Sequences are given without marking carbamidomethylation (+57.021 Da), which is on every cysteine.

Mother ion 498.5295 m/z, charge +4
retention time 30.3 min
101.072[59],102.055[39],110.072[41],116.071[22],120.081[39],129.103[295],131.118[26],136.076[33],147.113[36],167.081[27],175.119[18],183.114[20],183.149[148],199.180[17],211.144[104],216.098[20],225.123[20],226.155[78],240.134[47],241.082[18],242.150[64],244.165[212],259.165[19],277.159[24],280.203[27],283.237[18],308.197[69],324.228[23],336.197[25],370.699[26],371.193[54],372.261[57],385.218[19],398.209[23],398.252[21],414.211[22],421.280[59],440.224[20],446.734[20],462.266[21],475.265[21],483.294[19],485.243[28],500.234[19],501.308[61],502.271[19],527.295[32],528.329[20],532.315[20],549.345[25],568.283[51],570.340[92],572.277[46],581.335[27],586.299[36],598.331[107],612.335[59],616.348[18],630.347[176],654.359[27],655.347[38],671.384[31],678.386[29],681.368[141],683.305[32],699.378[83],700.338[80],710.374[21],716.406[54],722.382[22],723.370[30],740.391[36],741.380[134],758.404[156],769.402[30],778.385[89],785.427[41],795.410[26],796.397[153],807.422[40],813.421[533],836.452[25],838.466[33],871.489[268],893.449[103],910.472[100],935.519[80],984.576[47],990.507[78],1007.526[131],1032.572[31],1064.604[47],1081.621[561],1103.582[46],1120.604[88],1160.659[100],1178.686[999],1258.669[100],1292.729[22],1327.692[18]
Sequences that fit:
1. LQREATNPPIIQEEKPK	99%
Mods: none; Monoisotopic mass: 1990.0847 Da; Error: +2.1 ppm; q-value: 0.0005
Ions assigned:
mz,ion
147.11,y1
244.17,y2
372.26,y3
501.31,y4
630.35,y5
758.40,y6
871.49,y7
984.58,y8
1081.62,y9
1178.69,y10
1292.73,y11
242.15,b2
398.25,b3
527.30,b4
598.33,b5
699.38,b6
813.42,b7
910.47,b8
1007.53,b9
1120.60,b10
129.10,y1-H2O
226.16,y2-H2O
483.29,y4-H2O
612.34,y5-H2O
740.39,y6-H2O
741.38,y6-NH3
370.70,y6-H2O^2
371.19,y6-NH3^2
1064.60,y9-NH3
532.32,y9-H2O^2
1160.66,y10-H2O
581.34,y10-NH3^2
225.12,b2-NH3
795.41,b7-H2O
796.40,b7-NH3
398.21,b7-H2O^2
893.45,b8-NH3
446.73,b8-H2O^2
990.51,b9-NH3
1103.58,b10-NH3
570.34,a5
671.38,a6
785.43,a7
183.15,internal-PI-CO
211.14,internal-PI
216.10,internal-TN
308.20,internal-PPI
324.23,internal-PII
414.21,internal-QRE
421.28,internal-PPII
485.24,internal-QREA
500.23,internal-IQEE
678.39,internal-PPIIQE
710.37,internal-PIIQEE
101.07,imm Q
102.06,imm E

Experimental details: Taxon: Mus musculus. Peptidomics of mouse enteroendocrine cells (FACS-purified NeuroD1/YFP-positive cells), gastrointestinal tissue and primary intestinal culture supernatants to identify novel gut-derived peptides. Designs include regional comparison along the gut, basal versus forskolin/IBMX/glucose-stimulated secretion, and lean versus high fat diet-fed mice. Selected candidate peptides were then tested in vivo for effects on glucose tolerance. Data were acquired on peptides that had not been treated with a protease. Analysis was carried out on Q Exactive.